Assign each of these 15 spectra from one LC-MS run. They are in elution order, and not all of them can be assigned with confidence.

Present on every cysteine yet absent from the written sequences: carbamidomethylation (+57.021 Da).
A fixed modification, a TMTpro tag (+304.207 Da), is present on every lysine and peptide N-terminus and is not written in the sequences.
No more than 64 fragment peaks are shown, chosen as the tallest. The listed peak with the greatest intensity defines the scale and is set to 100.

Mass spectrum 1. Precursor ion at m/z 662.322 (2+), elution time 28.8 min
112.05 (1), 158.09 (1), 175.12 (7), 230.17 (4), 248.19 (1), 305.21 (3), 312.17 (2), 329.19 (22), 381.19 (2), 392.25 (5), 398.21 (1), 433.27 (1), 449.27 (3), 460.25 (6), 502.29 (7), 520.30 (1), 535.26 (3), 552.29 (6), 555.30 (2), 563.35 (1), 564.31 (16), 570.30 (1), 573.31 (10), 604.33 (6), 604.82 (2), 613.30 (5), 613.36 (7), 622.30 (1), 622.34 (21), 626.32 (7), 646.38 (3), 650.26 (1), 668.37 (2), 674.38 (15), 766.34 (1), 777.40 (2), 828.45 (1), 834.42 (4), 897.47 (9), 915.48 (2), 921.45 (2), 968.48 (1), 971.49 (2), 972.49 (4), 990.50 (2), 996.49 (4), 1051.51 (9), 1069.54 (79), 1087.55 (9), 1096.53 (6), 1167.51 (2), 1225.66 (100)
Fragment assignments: 175.12 is y1+, 329.19 is y3+, 650.26 is y6+, 392.25 is b1+, 449.27 is b2+, 674.38 is b4+, 828.45 is b6+, 158.09 is y1-NH3+, 312.17 is y3-NH3+, 398.21 is y4-H3PO4+, 552.29 is y6-H3PO4+, 777.40 is y8-H3PO4+, 834.42 is y9-H3PO4+, 897.47 is b7-H3PO4+, 646.38 is a4+, 305.21 is tag ion
Putative peptide: SGPQPGS(ph)PGR
Estimated confidence: 0.99
Protein: Tubulin--tyrosine ligase-like protein 12 (Ttll12, Q3UDE2)

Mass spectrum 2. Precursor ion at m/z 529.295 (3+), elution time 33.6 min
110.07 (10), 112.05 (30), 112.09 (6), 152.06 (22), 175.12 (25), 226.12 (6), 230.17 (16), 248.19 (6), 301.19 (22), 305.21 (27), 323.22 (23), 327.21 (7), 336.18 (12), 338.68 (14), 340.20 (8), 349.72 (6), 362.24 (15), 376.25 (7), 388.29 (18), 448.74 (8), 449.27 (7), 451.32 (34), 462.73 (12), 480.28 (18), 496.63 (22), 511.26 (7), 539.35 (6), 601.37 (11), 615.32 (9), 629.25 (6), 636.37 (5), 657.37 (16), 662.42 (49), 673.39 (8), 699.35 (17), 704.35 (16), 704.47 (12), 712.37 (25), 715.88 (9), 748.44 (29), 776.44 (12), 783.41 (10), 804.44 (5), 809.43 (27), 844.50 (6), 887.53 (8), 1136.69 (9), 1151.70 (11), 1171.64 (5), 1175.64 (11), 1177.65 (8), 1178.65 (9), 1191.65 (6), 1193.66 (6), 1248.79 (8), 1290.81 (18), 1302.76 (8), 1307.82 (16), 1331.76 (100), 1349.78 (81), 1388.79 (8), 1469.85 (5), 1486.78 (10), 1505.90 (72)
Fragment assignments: 451.32 is y1+, 662.42 is y3+, 887.53 is y5+, 376.25 is b1+, 699.35 is b3+, 462.73 is b5++, 511.26 is b6++, 601.37 is b3-H3PO4+, 301.19 is b3-H3PO4++, 349.72 is b4-H3PO4++, 496.63 is parent-H3PO4+++, 112.09 is immonium R-NH3, 305.21 is tag ion
Putative peptide: ARS(ph)PQPNK
Estimated confidence: 0.99
Protein: Serine/arginine repetitive matrix protein 1 (Srrm1, Q52KI8)

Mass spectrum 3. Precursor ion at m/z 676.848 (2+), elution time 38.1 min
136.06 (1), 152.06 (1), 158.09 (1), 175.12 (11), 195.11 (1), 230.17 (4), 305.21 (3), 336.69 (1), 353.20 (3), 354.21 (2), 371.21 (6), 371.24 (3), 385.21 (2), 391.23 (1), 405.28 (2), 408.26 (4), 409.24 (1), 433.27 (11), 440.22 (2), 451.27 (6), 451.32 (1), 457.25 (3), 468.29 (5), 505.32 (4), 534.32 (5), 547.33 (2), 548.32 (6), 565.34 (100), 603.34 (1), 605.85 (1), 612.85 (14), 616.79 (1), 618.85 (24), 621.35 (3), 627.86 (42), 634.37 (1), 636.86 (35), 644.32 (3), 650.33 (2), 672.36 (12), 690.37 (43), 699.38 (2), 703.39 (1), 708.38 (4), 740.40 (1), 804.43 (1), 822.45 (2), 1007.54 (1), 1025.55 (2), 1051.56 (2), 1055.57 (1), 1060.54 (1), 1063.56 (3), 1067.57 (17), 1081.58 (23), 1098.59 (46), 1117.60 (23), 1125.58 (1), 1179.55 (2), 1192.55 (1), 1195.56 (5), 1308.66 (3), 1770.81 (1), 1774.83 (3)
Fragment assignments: 175.12 is y1+, 371.24 is y3+, 468.29 is y4+, 565.34 is y5+, 433.27 is b1+, 534.32 is b2+, 621.35 is b3+, 158.09 is y1-NH3+, 354.21 is y3-NH3+, 451.27 is y4-NH3+, 548.32 is y5-NH3+, 634.37 is y6-H3PO4+, 822.45 is y8-H3PO4+, 603.34 is b3-H2O+, 690.37 is b4-H3PO4+, 405.28 is a1+, 627.86 is parent-H3PO4++, 195.11 is internal PP, 391.23 is internal PPPV, 305.21 is tag ion
Putative peptide: QTSS(ph)PPPVR
Estimated confidence: 0.99
Protein: Serine/arginine repetitive matrix protein 1 (Srrm1, Q52KI8)

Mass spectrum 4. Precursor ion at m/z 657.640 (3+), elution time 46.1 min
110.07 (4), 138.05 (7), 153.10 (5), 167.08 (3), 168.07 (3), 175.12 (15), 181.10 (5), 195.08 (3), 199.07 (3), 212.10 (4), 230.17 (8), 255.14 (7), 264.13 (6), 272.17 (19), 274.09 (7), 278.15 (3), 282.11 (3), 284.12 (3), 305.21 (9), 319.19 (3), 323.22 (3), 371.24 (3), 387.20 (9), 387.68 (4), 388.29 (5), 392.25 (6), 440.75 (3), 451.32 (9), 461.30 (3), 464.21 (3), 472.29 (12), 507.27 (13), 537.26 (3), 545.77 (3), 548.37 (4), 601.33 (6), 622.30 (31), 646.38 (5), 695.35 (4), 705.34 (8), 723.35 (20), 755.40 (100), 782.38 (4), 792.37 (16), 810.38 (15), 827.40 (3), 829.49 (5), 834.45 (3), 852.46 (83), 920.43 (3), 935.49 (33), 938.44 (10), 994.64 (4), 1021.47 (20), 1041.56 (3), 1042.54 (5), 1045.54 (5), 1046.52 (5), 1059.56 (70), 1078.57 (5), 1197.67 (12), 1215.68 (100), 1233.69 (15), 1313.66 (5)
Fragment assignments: 175.12 is y1+, 272.17 is y2+, 371.24 is y3+, 472.29 is y4+, 601.33 is y5+, 755.40 is y7+, 852.46 is y8+, 392.25 is b1+, 507.27 is b2+, 622.30 is b3+, 723.35 is b4+, 255.14 is y2-NH3+, 834.45 is y8-H2O+, 935.49 is y9-H2O+, 705.34 is b4-H2O+, 792.37 is b5-H3PO4+, 920.43 is b6-H3PO4+, 1021.47 is b7-H3PO4+, 695.35 is a4+, 284.12 is internal PGE, 305.21 is tag ion
Putative peptide: SN(deam)DTS(ph)QTPPGETVPR
Estimated confidence: 0.85
Protein: Calpastatin (Cast, P51125)

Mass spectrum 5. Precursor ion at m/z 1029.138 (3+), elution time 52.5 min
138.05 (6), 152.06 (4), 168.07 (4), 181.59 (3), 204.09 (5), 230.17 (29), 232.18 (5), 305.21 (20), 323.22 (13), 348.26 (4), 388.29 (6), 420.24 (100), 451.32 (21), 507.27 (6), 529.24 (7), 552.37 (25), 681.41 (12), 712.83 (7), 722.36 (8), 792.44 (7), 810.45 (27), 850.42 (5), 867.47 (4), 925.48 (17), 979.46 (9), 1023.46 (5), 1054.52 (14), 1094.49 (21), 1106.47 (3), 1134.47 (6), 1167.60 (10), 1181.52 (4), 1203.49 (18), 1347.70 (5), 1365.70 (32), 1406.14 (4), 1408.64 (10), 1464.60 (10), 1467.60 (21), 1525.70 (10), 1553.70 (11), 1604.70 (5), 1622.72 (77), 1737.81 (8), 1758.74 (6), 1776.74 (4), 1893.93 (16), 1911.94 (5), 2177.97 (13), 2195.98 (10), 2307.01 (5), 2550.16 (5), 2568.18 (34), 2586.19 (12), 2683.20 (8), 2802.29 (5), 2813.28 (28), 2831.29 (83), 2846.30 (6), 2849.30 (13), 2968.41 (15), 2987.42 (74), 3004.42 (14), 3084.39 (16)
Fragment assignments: 451.32 is y1+, 552.37 is y2+, 681.41 is y3+, 810.45 is y4+, 925.48 is y5+, 1054.52 is y6+, 1167.60 is y7+, 1365.70 is y9+, 1911.94 is y14+, 420.24 is b1+, 792.44 is y4-H2O+, 1347.70 is y9-H2O+, 1893.93 is y14-H2O+, 2568.18 is y20-H3PO4+, 1622.72 is b12-H3PO4+, 2177.97 is b17-H3PO4+, 2307.01 is b18-H3PO4+, 1023.46 is parent-NH3+++, 305.21 is tag ion
Putative peptide: N(deam)S(ph)SQQEDSSRESPTLEDEETK
Estimated confidence: 0.90
Protein: Remodeling and spacing factor 1 (Rsf1, E9PWW9)

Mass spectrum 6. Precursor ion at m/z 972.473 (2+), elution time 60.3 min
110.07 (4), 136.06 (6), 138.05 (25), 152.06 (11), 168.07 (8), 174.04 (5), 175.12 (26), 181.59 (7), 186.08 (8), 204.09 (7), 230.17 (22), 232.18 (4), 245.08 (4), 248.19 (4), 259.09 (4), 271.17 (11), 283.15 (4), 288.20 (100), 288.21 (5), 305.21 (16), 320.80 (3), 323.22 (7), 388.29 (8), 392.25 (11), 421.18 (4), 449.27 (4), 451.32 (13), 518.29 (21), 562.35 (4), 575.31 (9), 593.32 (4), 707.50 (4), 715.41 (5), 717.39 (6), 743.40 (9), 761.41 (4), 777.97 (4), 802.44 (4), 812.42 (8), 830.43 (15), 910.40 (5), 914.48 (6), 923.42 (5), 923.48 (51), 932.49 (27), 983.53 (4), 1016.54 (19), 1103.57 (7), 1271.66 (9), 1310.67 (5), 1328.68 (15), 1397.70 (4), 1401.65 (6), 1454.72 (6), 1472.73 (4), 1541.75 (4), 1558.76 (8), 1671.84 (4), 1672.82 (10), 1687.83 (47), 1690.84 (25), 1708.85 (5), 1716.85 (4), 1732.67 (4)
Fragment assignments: 175.12 is y1+, 288.20 is y2+, 717.39 is y7+, 1016.54 is y10+, 1103.57 is y11+, 1271.66 is y13+, 1328.68 is y14+, 392.25 is b1+, 449.27 is b2+, 271.17 is y2-NH3+, 1310.67 is y14-H2O+, 1397.70 is y15-H3PO4+, 1454.72 is y16-H3PO4+, 518.29 is b3-H3PO4+, 575.31 is b4-H3PO4+, 743.40 is b6-H3PO4+, 830.43 is b7-H3PO4+, 910.40 is b7-H2O+, 1558.76 is b15-H3PO4+, 1671.84 is b16-H3PO4+, 923.48 is parent-H3PO4++, 305.21 is tag ion
Putative peptide: SGS(ph)GPASPTTGSAVDIR
Estimated confidence: 0.99
Protein: AHNAK nucleoprotein (Ahnak, E9Q616)

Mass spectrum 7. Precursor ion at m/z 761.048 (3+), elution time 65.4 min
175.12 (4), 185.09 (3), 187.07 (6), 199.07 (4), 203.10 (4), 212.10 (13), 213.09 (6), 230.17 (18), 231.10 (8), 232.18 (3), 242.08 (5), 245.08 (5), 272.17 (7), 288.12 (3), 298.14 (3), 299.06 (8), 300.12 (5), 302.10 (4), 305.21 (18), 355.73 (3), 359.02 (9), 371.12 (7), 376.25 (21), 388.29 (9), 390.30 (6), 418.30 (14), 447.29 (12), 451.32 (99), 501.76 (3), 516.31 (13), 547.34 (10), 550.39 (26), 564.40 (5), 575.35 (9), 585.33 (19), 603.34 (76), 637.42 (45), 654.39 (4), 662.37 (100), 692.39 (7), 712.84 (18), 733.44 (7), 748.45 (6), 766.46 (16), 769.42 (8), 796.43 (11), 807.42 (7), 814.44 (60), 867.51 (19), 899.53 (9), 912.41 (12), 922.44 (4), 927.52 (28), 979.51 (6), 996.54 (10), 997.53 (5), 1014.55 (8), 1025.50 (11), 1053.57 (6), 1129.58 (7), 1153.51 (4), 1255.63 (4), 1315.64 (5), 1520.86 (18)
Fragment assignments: 451.32 is y1+, 550.39 is y2+, 637.42 is y3+, 766.46 is y4+, 867.51 is y5+, 996.54 is y6+, 1053.57 is y7+, 1255.63 is y9+, 376.25 is b1+, 447.29 is b2+, 912.41 is b6+, 1025.50 is b7+, 748.45 is y4-H2O+, 516.31 is b3-H3PO4+, 603.34 is b4-H3PO4+, 814.44 is b6-H3PO4+, 927.52 is b7-H3PO4+, 1014.55 is b8-H3PO4+, 1129.58 is b9-H3PO4+, 1315.64 is b11-H3PO4+, 185.09 is internal SP, 187.07 is internal GE, 203.10 is internal ET-CO, 212.10 is internal PN, 213.09 is internal ET-H2O, 231.10 is internal ET, 288.12 is internal GET, 302.10 is internal N(deam)GE, 305.21 is tag ion
Putative peptide: AAS(ph)SPNLSN(deam)GETESVK selected as M+1
Estimated confidence: 0.90

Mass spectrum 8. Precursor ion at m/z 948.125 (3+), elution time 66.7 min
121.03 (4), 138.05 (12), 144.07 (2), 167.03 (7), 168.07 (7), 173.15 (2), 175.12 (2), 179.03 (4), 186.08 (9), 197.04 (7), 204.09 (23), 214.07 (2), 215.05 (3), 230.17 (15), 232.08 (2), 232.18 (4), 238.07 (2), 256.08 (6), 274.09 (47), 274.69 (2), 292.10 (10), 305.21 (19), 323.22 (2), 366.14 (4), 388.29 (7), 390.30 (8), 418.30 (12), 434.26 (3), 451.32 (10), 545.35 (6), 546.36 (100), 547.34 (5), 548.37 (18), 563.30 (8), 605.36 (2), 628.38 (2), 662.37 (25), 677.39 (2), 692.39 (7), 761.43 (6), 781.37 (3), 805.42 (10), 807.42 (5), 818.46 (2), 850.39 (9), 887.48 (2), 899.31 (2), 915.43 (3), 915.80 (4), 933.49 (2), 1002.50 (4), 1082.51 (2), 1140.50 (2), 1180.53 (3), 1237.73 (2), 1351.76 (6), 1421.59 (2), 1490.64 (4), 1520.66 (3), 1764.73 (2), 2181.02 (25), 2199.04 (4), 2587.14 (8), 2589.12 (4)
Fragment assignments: no ion series assigned
Putative peptide: unassigned

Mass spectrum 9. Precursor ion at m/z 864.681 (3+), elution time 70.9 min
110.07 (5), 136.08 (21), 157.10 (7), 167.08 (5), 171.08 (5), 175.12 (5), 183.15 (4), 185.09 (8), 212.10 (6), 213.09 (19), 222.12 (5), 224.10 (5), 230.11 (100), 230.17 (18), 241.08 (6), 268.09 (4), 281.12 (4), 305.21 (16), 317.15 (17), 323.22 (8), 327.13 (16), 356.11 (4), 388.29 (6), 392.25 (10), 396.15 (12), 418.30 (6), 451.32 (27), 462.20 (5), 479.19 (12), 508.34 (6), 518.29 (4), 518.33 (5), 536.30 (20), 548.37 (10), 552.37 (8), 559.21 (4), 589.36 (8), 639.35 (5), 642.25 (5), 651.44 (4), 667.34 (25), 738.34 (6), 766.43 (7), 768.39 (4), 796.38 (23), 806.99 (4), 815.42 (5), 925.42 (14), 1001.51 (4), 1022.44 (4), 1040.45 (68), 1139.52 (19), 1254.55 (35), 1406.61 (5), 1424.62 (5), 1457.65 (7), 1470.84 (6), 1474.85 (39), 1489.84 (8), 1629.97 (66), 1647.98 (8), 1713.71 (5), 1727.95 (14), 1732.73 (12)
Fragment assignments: 230.11 is y2+, 317.15 is y3+, 392.25 is b1+, 536.30 is b3+, 667.34 is b4+, 796.38 is b5+, 925.42 is b6+, 1040.45 is b7+, 1139.52 is b8+, 1254.55 is b9+, 212.10 is y2-H2O+, 213.09 is y2-NH3+, 518.29 is b3-H2O+, 1022.44 is b7-H2O+, 1424.62 is b11-H3PO4+, 639.35 is a4+, 768.39 is a5+, 157.10 is internal SP-CO, 167.08 is internal SP-H2O, 185.09 is internal SP, 327.13 is internal PGGD, 136.08 is immonium Y, 305.21 is tag ion
Putative peptide: SGSMEEDVDTS(ph)PGGDYYTSPN
Estimated confidence: 0.70
Not ruled out: SGSMEEDVDTSPGGDYYT(ph)SPN (prob. 0.15); SGSMEEDVDTSPGGDY(ph)YTSPN (prob. 0.05)
Protein: Nuclear factor 1 C-type (Nfic, P70255)

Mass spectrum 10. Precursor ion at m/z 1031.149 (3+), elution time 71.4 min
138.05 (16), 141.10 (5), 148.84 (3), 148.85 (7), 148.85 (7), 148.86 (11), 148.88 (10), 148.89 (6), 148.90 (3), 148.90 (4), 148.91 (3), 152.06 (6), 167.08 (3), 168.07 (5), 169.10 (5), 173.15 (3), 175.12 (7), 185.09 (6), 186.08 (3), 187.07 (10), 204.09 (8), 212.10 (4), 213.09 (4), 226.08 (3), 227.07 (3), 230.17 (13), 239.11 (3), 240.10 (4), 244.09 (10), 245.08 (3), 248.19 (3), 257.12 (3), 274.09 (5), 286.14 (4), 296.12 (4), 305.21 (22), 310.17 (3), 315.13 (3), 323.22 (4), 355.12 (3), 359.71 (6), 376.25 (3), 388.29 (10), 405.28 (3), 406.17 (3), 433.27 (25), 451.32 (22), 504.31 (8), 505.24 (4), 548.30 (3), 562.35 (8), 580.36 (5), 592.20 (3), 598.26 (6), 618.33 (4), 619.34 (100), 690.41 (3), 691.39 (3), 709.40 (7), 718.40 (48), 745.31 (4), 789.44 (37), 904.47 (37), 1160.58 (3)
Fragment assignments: no ion series assigned
Putative peptide: no confident match

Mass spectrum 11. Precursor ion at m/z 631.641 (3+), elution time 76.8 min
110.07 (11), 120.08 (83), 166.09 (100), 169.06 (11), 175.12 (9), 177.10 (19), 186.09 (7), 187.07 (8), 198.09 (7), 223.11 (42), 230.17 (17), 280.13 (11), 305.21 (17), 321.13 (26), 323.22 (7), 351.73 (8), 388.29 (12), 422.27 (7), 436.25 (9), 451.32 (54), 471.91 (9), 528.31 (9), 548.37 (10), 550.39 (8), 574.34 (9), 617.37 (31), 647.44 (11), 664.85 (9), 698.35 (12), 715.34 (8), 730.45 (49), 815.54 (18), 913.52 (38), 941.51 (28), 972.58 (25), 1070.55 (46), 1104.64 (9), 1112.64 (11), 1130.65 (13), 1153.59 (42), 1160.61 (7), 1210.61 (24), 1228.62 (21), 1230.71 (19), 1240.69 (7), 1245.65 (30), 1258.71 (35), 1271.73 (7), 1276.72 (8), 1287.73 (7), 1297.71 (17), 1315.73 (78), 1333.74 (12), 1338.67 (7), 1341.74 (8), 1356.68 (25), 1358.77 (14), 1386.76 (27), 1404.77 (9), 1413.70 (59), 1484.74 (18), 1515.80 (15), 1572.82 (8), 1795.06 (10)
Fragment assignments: 166.09 is y1+, 223.11 is y2+, 280.13 is y3+, 715.34 is b3+, 941.51 is b5+, 1070.55 is b6+, 1228.62 is b8+, 1356.68 is b9+, 1413.70 is b10+, 1484.74 is b11+, 617.37 is b3-H3PO4+, 730.45 is b4-H3PO4+, 422.27 is b5-H3PO4++, 972.58 is b6-H3PO4+, 1153.59 is b7-H2O+, 1130.65 is b8-H3PO4+, 1210.61 is b8-H2O+, 1258.71 is b9-H3PO4+, 1338.67 is b9-H2O+, 1315.73 is b10-H3PO4+, 698.35 is b10-H2O++, 1386.76 is b11-H3PO4+, 1515.80 is b12-H3PO4+, 1572.82 is b13-H3PO4+, 913.52 is a5+, 169.06 is internal EG-H2O, 186.09 is internal GQ, 187.07 is internal EG, 120.08 is immonium F, 305.21 is tag ion
Putative peptide: RSS(ph)LIETGQGAEGGF
Estimated confidence: 0.60
Not ruled out: RS(ph)SLIETGQGAEGGF (prob. 0.40)
Protein: Regulator of G-protein signaling 3 (Rgs3, Q9DC04)

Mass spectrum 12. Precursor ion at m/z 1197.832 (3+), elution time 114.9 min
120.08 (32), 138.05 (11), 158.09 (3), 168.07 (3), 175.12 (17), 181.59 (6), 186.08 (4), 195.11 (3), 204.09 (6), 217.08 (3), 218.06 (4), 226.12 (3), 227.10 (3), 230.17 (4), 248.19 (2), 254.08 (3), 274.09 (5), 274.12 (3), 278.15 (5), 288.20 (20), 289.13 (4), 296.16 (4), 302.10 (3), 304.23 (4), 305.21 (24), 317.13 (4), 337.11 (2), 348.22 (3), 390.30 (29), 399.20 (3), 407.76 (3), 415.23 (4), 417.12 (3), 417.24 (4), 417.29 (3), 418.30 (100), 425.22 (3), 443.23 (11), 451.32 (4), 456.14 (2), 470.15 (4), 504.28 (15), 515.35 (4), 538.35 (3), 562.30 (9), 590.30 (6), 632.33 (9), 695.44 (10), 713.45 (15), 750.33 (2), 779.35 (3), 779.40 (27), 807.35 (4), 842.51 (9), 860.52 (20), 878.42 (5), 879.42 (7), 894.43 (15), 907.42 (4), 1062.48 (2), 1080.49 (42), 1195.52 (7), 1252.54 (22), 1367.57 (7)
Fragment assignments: 175.12 is y1+, 288.20 is y2+, 417.24 is y3+, 504.28 is y4+, 632.33 is y5+, 779.40 is y6+, 894.43 is y7+, 1080.49 is y9+, 1195.52 is y10+, 1252.54 is y11+, 418.30 is b1+, 515.35 is b2+, 713.45 is b4+, 860.52 is b5+, 158.09 is y1-NH3+, 1062.48 is y9-H2O+, 695.44 is b4-H2O+, 842.51 is b5-H2O+, 390.30 is a1+, 195.11 is internal PP, 217.08 is internal DT, 218.06 is internal CG, 278.15 is internal PPT-H2O, 296.16 is internal PPT, 302.10 is internal N(deam)GE, 317.13 is internal CGV, 417.12 is internal N(deam)GED, 443.23 is internal PPTF, 590.30 is internal PPTFF, 750.33 is internal PPTFFC, 120.08 is immonium F, 305.21 is tag ion
Putative peptide: LPPTFFCGVCS(ph)DTDEDNGN(deam)GEDFQSELR
Estimated confidence: 0.90
Protein: E3 SUMO-protein ligase RanBP2 (Ranbp2, Q9ERU9)

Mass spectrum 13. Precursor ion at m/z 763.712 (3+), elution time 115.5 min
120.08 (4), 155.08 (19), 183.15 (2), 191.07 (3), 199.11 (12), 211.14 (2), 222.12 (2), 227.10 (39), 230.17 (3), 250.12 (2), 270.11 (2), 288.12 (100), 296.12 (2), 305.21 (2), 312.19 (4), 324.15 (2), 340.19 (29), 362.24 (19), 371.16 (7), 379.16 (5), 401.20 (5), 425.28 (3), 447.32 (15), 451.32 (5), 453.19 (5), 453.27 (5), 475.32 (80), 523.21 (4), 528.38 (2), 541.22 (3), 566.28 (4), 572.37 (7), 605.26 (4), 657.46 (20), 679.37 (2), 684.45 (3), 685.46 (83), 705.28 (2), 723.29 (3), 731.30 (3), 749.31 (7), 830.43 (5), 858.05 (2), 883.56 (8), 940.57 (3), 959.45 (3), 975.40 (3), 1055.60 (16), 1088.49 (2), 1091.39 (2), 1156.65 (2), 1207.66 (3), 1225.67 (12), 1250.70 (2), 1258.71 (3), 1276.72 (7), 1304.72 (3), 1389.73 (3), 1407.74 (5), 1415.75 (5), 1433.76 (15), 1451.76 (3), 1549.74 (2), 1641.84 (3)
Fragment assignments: 191.07 is y2+, 288.12 is y3+, 401.20 is y4+, 362.24 is b1+, 475.32 is b2+, 572.37 is b3+, 685.46 is b4+, 883.56 is b6+, 940.57 is b7+, 1055.60 is b8+, 1156.65 is b9+, 1549.74 is b12+, 270.11 is y3-H2O+, 1225.67 is b10-H3PO4+, 1451.76 is b12-H3PO4+, 447.32 is a2+, 657.46 is a4+, 155.08 is internal PG, 183.15 is internal IP-CO, 199.11 is internal PT, 211.14 is internal IP, 227.10 is internal PE, 312.19 is internal LPT, 324.15 is internal PEP, 340.19 is internal PEL, 371.16 is internal PTGD, 453.19 is internal PEPE, 453.27 is internal PELL, 566.28 is internal PEPEL, 679.37 is internal PEPELL, 305.21 is tag ion
Putative peptide: GIPLPTGDTS(ph)PEPELLPGD
Estimated confidence: 0.98
Protein: Eukaryotic translation initiation factor 3 subunit G (Eif3g, Q9Z1D1)

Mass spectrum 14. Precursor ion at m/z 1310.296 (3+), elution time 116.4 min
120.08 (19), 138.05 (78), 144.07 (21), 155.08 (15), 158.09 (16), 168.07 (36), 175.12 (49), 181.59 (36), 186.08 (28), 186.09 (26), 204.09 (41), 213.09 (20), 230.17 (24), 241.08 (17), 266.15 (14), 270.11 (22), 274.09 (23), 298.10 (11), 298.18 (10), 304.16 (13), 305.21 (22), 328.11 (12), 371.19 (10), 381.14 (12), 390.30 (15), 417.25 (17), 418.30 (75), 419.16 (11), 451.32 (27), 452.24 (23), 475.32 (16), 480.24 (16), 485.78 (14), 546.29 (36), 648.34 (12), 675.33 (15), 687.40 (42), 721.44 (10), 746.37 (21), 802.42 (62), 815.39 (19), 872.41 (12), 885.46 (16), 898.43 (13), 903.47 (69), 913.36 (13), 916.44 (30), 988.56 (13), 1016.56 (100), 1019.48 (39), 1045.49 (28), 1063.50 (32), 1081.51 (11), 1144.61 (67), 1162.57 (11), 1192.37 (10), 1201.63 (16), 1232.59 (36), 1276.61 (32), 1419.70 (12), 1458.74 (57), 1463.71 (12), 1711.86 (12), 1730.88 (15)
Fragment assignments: 175.12 is y1+, 304.16 is y2+, 417.25 is y3+, 546.29 is y4+, 675.33 is y5+, 746.37 is y6+, 913.36 is y7+, 418.30 is b1+, 475.32 is b2+, 687.40 is b4+, 802.42 is b5+, 903.47 is b6+, 1016.56 is b7+, 1144.61 is b8+, 1201.63 is b9+, 1458.74 is b11+, 158.09 is y1-NH3+, 815.39 is y7-H3PO4+, 916.44 is y8-H3PO4+, 1063.50 is y9-H3PO4+, 1162.57 is y10-H3PO4+, 1276.61 is y11-H3PO4+, 885.46 is b6-H2O+, 390.30 is a1+, 988.56 is a7+, 155.08 is internal GP, 186.09 is internal QG, 213.09 is internal PD, 270.11 is internal GPD, 298.18 is internal PLS, 328.11 is internal PDD, 371.19 is internal QEL, 480.24 is internal PDGPL, 120.08 is immonium F, 305.21 is tag ion
Putative peptide: LGPDDTLQGQELSTEPDGPLSVNVFTS(ph)AEELER selected as M+1
Estimated confidence: 0.98
Protein: Protein eva-1 homolog B (Eva1b, Q8K2Y3)

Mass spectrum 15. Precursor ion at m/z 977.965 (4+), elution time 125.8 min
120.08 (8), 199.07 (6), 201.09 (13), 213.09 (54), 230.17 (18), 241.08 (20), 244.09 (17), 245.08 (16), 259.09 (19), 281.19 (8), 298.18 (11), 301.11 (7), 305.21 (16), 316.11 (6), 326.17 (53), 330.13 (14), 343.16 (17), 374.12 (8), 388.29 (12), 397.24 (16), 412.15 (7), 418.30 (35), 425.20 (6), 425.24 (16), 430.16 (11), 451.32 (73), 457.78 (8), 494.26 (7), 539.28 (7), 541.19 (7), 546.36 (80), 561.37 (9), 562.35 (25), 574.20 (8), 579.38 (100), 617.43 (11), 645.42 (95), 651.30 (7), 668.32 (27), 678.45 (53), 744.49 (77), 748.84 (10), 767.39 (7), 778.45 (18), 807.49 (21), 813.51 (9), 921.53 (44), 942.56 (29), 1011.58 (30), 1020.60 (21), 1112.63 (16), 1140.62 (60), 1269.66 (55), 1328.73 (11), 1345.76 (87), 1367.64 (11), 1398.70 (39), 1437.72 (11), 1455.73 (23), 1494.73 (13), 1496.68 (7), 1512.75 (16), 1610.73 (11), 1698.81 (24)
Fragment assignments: 451.32 is y1+, 562.35 is y2-H2O+, 1367.64 is y12-NH3+, 1496.68 is y13-NH3+, 748.84 is y13-NH3++, 305.21 is tag ion
Putative peptide: EGGT(ph)VGSGDSSEEGEAEKEGGTVGSGDSSEK selected as M+1
Estimated confidence: 0.35

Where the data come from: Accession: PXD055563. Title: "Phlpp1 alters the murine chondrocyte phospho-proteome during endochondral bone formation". The sample under study is from Mus musculus. The sample: material: chondrocytes; extract: phosphopeptide enriched (Fe-NTA); fraction: 11. Digestion enzyme: trypsin. The instrument in this experiment was Orbitrap Fusion Lumos.